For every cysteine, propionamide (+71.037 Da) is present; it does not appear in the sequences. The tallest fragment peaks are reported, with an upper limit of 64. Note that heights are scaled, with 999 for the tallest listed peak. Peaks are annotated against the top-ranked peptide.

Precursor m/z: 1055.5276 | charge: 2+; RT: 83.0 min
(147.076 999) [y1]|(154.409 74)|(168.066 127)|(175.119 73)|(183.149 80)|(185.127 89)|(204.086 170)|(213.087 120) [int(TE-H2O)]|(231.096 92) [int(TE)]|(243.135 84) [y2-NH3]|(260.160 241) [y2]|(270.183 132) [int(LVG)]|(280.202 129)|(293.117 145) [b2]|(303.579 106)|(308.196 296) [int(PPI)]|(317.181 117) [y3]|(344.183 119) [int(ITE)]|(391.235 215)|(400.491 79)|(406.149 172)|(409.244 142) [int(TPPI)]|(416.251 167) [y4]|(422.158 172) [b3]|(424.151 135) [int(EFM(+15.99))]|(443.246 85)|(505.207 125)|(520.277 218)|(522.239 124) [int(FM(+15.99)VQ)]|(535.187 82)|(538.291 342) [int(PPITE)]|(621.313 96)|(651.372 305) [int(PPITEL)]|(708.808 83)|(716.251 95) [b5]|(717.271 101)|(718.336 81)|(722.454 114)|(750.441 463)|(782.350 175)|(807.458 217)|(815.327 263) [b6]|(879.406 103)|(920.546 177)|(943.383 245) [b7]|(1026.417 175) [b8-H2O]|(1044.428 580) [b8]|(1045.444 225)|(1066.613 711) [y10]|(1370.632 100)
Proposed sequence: YEEFM(+15.99)VQTPPITELVGLQ
Assignment confidence: near certain, 99%
Modifications: oxidation on M5
Monoisotopic mass: 2109.0340 Da
Intensity explained: 61%
Source protein: Fatty acid desaturase 6 (FADS6, A2VE15)
Location: 325-342
Precursor neutral mass: 2109.041 Da

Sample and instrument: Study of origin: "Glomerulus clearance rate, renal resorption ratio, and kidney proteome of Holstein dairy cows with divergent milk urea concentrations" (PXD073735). The sample was sourced from Bos taurus. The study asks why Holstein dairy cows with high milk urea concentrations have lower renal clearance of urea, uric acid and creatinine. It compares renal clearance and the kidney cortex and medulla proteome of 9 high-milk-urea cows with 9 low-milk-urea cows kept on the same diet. Recorded for this sample: strain: German Holstein; material: kidney cortex and medulla; medium: total mixed ration, 15% crude protein. Digestion protease: trypsin. Instrument: Q Exactive HF.